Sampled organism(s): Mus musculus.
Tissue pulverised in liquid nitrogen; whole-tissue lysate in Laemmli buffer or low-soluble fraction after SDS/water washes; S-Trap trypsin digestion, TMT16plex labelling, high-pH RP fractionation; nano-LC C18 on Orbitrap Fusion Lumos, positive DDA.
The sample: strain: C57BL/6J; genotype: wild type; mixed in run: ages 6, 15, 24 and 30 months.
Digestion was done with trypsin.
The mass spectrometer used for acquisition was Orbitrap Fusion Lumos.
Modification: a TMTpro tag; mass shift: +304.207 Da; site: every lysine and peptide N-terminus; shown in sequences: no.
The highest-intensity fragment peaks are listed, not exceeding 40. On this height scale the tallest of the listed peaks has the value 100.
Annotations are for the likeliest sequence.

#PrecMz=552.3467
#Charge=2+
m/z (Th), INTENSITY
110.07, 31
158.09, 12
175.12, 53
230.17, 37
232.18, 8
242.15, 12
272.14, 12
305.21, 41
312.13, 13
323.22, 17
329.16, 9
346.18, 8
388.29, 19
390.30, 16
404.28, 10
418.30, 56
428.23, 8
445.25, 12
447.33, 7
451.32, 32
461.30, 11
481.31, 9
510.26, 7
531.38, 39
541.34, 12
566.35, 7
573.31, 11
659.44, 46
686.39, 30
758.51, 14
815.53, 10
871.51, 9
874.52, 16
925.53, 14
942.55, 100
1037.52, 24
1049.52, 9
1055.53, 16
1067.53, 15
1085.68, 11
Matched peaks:
m/z 175.12: y1 +R
m/z 346.18: y3 +GN
m/z 445.25: y4 +V
m/z 573.31: y5 +Q
m/z 686.39: y6 +I
m/z 418.30: b1 +I
m/z 531.38: b2 +I
m/z 659.44: b3 +Q
m/z 758.51: b4 +V
m/z 815.53: b5 +G
m/z 158.09: y1-17
m/z 272.14: y2-17
m/z 329.16: y3-17
m/z 428.23: y4-17
m/z 390.30: a1
m/z 242.15: internal IQ
m/z 305.21: tag ion
Best hit: IIQVGNR 99%
Modified residues: only the fixed ones
Molecular formula: C42[13C]7H87N13[15N]2O13
Calculated mass: 1102.6783 Da
Mass error: +0.5 ppm
Explained intensity: 47%
Backbone bonds with an ion: 6 of 6
From protein: General transcription factor II-I (Gtf2i, Q9ESZ8)